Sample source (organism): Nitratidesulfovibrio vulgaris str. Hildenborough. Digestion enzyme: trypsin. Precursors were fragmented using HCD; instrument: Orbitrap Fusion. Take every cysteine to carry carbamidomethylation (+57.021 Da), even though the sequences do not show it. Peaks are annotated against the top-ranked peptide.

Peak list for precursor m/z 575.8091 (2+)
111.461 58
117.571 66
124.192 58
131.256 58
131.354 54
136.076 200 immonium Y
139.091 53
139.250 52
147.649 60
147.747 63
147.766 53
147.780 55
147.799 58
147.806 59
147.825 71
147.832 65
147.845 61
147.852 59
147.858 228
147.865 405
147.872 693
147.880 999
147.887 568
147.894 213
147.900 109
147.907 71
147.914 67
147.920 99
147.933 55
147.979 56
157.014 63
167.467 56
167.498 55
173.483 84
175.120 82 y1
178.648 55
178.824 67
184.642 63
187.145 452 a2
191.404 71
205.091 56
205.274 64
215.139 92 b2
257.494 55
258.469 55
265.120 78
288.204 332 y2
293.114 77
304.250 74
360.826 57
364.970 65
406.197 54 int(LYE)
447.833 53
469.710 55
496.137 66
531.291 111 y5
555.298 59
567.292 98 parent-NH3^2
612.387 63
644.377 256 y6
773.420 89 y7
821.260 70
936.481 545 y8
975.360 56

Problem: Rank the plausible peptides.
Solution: {"TLYELGADIR": "very high, 99%"}

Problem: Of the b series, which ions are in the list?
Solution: b2.